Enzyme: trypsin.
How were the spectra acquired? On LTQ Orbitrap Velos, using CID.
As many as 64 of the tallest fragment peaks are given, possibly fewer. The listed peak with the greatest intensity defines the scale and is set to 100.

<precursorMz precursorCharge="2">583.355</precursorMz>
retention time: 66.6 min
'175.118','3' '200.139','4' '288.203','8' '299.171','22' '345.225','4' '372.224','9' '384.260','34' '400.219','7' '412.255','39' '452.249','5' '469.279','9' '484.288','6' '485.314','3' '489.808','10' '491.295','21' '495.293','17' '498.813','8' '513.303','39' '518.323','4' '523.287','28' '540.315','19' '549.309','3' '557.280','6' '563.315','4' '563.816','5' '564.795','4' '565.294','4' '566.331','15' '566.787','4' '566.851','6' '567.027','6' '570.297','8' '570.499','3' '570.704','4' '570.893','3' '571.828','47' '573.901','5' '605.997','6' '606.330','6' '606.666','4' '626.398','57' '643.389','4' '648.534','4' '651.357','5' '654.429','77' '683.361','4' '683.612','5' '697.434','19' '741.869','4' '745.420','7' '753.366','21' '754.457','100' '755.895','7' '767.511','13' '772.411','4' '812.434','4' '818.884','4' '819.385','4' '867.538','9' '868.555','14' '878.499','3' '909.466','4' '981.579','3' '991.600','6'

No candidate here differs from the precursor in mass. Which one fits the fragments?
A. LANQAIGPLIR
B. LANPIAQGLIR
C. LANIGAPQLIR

C. Matched b and y ions stand at 8 for A, 8 for B and 14 for C.

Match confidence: 0.99
Assigned peaks:
y1 175.118
y2 288.203
b3 299.171
y3-NH3 384.260
b4 412.255
b5-NH3 452.249
b5 469.279
y9(2+) 491.295
b6-NH3 523.287
b6 540.315
y5 626.398
y6 697.434
y7 754.457
y8 867.538
b9 878.499
y9 981.579
b10 991.600